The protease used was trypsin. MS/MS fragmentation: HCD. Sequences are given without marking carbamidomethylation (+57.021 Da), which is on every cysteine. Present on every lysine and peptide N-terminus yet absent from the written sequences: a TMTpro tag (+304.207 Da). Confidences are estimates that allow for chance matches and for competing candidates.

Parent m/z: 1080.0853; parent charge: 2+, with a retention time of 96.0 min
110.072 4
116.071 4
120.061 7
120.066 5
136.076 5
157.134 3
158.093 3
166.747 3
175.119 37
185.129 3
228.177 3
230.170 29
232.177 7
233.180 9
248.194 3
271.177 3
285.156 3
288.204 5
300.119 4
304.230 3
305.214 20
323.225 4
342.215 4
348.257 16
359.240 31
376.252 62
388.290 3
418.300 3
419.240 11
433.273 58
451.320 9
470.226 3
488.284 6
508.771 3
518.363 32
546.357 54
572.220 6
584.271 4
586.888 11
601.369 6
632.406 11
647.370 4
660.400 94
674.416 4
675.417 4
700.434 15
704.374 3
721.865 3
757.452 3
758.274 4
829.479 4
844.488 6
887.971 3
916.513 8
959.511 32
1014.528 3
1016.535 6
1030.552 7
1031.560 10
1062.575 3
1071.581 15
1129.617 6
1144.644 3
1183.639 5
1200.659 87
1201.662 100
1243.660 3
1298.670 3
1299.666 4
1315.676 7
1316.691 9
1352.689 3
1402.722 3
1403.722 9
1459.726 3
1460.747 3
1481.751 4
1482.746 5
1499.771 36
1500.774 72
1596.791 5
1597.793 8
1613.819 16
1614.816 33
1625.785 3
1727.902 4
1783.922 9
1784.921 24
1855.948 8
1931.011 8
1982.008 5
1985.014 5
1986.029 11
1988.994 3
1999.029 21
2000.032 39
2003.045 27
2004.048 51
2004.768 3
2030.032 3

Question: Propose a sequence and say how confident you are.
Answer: AGINPSDGINSEVLEAIR
Probability: 0.99
Lower-ranked matches: none

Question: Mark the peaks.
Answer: [(157.13, "int(AI-CO)"), (158.09, "y1-NH3"), (175.12, "y1"), (185.13, "int(AI)"), (271.18, "y2-NH3"), (285.16, "int(GIN)"), (288.20, "y2"), (300.12, "int(PSD)"), (305.21, "tag ion"), (342.22, "y3-NH3"), (348.26, "a1"), (359.24, "y3"), (376.25, "b1"), (433.27, "b2"), (470.23, "int(PSDGI)"), (488.28, "y4"), (518.36, "a3"), (546.36, "b3"), (584.27, "int(PSDGIN)"), (601.37, "y5"), (632.41, "a4"), (660.40, "b4"), (700.43, "y6"), (757.45, "b5"), (829.48, "y7"), (844.49, "b6"), (916.51, "y8"), (959.51, "b7"), (1016.54, "b8"), (1030.55, "y9"), (1071.58, "precursor-NH3++"), (1129.62, "b9"), (1183.64, "y11-NH3"), (1200.66, "y11"), (1201.66, "y11 M+1"), (1243.66, "b10"), (1298.67, "y12-NH3"), (1299.67, "y12-NH3 M+1"), (1315.68, "y12"), (1402.72, "y13"), (1459.73, "b12"), (1481.75, "y14-H2O"), (1482.75, "y14-NH3"), (1499.77, "y14"), (1596.79, "y15-NH3"), (1597.79, "y15-NH3 M+1"), (1613.82, "y15"), (1783.92, "y17")]

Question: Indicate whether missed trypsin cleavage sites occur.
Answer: No, none.

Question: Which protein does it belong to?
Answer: Mitotic interactor and substrate of PLK1 (MISP, Q8IVT2, Homo sapiens), residues 639 to 656.

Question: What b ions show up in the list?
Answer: b1, b2, b3, b4, b5, b6, b7, b8, b9, b10 and b12.